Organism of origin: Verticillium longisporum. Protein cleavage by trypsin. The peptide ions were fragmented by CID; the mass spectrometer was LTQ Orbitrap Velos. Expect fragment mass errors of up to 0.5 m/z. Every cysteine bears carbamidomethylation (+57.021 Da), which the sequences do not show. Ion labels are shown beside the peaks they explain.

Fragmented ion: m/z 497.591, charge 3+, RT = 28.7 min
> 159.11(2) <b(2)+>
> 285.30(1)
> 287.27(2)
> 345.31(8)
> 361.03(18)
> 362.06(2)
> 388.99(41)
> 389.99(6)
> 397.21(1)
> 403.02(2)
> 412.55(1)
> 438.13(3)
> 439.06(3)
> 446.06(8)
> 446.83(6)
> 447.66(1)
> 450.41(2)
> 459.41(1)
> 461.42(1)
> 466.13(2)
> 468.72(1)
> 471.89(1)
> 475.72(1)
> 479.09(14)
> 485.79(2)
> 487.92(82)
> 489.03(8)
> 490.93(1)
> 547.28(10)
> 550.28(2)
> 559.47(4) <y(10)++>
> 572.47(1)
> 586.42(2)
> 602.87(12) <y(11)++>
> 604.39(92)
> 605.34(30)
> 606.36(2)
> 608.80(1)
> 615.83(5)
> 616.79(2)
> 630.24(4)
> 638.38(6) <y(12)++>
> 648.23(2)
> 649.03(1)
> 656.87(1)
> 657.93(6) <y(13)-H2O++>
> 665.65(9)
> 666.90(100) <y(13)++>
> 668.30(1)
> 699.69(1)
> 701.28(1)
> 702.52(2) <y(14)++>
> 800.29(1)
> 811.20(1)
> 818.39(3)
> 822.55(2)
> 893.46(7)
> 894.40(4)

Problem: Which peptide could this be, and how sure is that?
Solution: SAGASSLAINTHSFK - 0.99

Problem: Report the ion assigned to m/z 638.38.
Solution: The peak at m/z 638.38 comes from y(12)++, that is, the last 12 residues (ASSLAINTHSFK), charge 2+.

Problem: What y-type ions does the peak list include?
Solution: y10, y11, y12, y13 and y14.